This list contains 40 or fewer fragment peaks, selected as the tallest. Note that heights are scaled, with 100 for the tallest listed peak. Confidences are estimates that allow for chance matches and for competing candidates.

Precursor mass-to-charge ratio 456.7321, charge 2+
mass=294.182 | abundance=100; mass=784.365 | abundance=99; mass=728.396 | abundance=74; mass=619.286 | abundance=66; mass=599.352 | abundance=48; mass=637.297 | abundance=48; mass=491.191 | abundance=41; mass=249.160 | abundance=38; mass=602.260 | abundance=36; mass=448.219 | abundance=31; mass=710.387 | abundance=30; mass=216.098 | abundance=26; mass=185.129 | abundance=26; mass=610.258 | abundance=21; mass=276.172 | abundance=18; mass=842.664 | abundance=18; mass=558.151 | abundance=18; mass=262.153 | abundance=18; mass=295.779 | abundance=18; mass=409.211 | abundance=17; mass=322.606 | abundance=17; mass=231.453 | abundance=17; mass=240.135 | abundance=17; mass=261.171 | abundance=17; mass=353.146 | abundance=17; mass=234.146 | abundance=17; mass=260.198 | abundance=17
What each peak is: 276.172 = b2 | 294.182 = y2 | 409.211 = y3 | 448.219 = prec-NH3(2+) | 491.191 = int FNND | 602.260 = b5-NH3 | 619.286 = b5 | 637.297 = y5 | 784.365 = y6
Peptide matches: {"KFNNDFK": "98%"}
Calculated monoisotopic mass: 911.4501 Da
Precursor mass error: -0.5 ppm
Intensity explained: 50%
Source protein: DNA-directed RNA polymerase III subunit RPC2 (RET1, P22276)
Observed mass: 911.450 Da

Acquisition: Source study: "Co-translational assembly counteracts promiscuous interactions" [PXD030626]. In terms of species, the sample is from Saccharomyces cerevisiae. The sample: material: affinity pull-down eluate. The protease here was trypsin. Acquired on Orbitrap Fusion Lumos. Processing: isotope clusters collapsed and converted to charge 1; other peaks left as measured.